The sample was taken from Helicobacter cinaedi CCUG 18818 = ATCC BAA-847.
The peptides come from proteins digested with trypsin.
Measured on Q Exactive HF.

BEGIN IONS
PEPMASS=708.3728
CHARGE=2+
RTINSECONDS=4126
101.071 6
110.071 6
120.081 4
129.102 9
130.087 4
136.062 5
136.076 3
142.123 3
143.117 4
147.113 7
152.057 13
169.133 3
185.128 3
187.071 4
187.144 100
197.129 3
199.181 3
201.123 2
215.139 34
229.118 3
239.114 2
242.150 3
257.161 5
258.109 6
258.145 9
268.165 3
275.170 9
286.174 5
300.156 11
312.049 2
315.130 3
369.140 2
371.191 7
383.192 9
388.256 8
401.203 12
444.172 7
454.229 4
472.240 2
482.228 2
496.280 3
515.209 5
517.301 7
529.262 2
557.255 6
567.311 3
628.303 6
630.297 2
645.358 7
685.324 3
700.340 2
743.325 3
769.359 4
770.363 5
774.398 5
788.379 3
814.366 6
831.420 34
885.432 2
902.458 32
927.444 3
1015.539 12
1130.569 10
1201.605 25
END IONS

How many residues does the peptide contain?
Residue count: 13.

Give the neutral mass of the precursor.
Neutral mass = 2 × (m/z − 1.00728) = 1414.731 Da.

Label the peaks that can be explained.
m/z 147.113: y(1)
m/z 275.170: y(2)
m/z 388.256: y(3)
m/z 517.301: y(4)
m/z 645.358: y(5)
m/z 774.398: y(6)
m/z 831.420: y(7)
m/z 902.458: y(8)
m/z 1015.539: y(9)
m/z 1130.569: y(10)
m/z 1201.605: y(11)
m/z 215.139: b(2)
m/z 286.174: b(3)
m/z 401.203: b(4)
m/z 129.102: y(1)-H2O
m/z 130.087: y(1)-NH3
m/z 257.161: y(2)-H2O
m/z 258.145: y(2)-NH3
m/z 885.432: y(8)-NH3
m/z 197.129: b(2)-H2O
m/z 268.165: b(3)-H2O
m/z 383.192: b(4)-H2O
m/z 496.280: b(5)-H2O
m/z 567.311: b(6)-H2O
m/z 187.144: a(2)
m/z 185.128: int(IA)
m/z 187.071: int(AD)
m/z 201.123: int(DL-CO)
m/z 229.118: int(DL)
m/z 242.150: int(IQ)
m/z 258.109: int(EQ)
m/z 300.156: int(IAD)
m/z 315.130: int(GEQ)
m/z 371.191: int(QEI)
m/z 444.172: int(GEQE)
m/z 101.071: immonium Q

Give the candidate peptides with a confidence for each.
TIADLAGEQEIQK (99%)